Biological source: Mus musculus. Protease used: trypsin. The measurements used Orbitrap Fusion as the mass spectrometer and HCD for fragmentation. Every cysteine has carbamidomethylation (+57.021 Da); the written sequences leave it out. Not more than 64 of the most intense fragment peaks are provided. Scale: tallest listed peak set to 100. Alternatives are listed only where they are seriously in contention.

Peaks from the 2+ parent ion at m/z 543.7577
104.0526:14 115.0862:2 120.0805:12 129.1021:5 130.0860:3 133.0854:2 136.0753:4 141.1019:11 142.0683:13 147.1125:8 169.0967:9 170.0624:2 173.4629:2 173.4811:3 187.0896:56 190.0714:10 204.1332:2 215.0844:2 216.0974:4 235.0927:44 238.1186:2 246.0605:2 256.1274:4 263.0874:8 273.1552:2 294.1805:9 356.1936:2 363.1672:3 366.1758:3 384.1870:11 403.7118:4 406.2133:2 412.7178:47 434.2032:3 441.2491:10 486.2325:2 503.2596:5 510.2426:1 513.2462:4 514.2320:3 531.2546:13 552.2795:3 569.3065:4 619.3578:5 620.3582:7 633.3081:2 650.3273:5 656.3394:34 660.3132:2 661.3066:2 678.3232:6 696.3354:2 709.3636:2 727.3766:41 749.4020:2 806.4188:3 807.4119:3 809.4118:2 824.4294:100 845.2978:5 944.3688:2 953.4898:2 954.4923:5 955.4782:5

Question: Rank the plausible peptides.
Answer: MMPASQFFK
Estimated probability: 0.99

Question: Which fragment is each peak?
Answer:
104.0526 imm M
120.0805 imm F
129.1021 y1-H2O+
130.0860 y1-NH3+
141.1019 internal PA-CO
147.1125 y1+
169.0967 internal PA
216.0974 internal SQ
235.0927 a2+
238.1186 internal PAS-H2O
256.1274 internal PAS
263.0874 b2+
294.1805 y2+
363.1672 internal SQF
384.1870 internal PASQ
403.7118 y7-H2O++
412.7178 y7++
434.2032 internal ASQF
441.2491 y3+
531.2546 internal PASQF
552.2795 y4-NH3+
569.3065 y4+
656.3394 y5+
678.3232 internal PASQFF
709.3636 y6-H2O+
727.3766 y6+
806.4188 y7-H2O+
824.4294 y7+

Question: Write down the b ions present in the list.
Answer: b2.